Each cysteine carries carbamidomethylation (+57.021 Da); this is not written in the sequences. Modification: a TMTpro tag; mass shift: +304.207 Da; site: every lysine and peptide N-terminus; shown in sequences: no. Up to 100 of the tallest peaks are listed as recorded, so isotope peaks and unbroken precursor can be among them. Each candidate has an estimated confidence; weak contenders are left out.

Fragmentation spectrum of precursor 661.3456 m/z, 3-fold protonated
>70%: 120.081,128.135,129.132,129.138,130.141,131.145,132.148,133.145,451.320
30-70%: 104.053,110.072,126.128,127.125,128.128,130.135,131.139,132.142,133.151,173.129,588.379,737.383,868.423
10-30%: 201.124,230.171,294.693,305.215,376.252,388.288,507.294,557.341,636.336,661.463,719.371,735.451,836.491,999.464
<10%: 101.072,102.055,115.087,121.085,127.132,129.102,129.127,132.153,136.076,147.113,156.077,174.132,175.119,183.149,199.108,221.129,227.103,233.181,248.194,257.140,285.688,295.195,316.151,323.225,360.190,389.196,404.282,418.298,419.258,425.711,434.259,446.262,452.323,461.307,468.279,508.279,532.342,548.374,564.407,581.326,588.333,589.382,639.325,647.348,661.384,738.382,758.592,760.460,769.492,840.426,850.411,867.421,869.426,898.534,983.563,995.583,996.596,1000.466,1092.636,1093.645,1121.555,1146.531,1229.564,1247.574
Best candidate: AMETMMFTFHK (0.99)
Modified residues: only the fixed ones; Chemical formula: C77[13C]14H142N16[15N]4O22S3; Mass error: +1.5 ppm; Share of listed intensity explained: 84%; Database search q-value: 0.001; Protein match: Protein S100-A10 (S100A10, P60903); Residues: 8-18; Species: Homo sapiens
Peak annotations: y1 at 451.32 | y2 at 588.38 | y2²⁺ at 294.69 | y3 at 735.45 | y4 at 836.49 | y5 at 983.56 | b1 at 376.25 | b2 at 507.29 | b3 at 636.34 | b4 at 737.38 | b5 at 868.42 | b6 at 999.46 | b7 at 1146.53 | b8 at 1247.57 | b4-H2O at 719.37 | b5-H2O at 850.41 | b8-H2O at 1229.56 | a5 at 840.43 | imm E at 102.06 | imm M at 104.05 | imm H at 110.07 | imm F at 120.08 | tag ion at 305.22 | tag reporter at 126.13 | tag reporter at 127.13 | tag reporter at 127.13 | tag reporter at 128.13 | tag reporter at 128.14 | tag reporter at 129.13 | tag reporter at 129.13 | tag reporter at 129.14 | tag reporter at 130.14 | tag reporter at 130.14 | tag reporter at 131.14 | tag reporter at 131.15 | tag reporter at 132.14 | tag reporter at 132.15 | tag reporter at 132.15 | tag reporter at 133.15 | tag reporter at 133.15 | imm F+i at 121.09 | y2²⁺+i at 295.20 | y1+i at 452.32 | y2+i at 589.38 | b4+i at 738.38 | b5+i at 869.43 | b6+i at 1000.47

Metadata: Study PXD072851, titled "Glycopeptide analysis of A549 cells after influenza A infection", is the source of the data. The protease here was trypsin. Which fragmentation method? HCD.